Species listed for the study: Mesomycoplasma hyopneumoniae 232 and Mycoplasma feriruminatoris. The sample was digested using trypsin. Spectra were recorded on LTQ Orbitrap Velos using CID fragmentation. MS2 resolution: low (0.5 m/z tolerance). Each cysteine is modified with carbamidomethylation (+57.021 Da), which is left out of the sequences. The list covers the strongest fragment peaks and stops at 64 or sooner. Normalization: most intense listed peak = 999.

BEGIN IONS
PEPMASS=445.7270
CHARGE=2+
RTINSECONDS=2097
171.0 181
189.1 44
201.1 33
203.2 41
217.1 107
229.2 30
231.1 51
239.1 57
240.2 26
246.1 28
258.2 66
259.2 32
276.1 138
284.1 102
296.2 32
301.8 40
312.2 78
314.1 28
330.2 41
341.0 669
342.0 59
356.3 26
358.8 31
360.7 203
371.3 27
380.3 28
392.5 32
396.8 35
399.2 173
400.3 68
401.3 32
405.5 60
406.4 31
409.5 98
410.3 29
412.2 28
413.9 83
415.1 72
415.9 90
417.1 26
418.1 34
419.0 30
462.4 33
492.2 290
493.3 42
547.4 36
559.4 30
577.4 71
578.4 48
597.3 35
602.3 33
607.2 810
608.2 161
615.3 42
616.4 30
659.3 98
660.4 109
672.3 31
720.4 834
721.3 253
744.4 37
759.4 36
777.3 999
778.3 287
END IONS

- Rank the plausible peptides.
  LGLDSEEK (99%)

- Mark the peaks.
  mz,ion
276.1,y2
492.2,y4
607.2,y5
720.4,y6
360.7,y6++
777.3,y7
171.0,b2
284.1,b3
399.2,b4
615.3,b6
744.4,b7
258.2,y2-H2O
759.4,y7-H2O
597.3,b6-H2O
493.3,y4 13C
608.2,y5 13C
721.3,y6 13C
778.3,y7 13C

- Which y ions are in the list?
  y2, y4, y5, y6 and y7.

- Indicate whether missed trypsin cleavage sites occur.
  There are none.

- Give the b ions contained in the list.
  b2, b3, b4, b6 and b7.

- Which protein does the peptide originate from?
  YbhB/YbcL family Raf kinase inhibitor-like protein (mhp434, Q600M1, Mesomycoplasma hyopneumoniae), residues 330 to 337.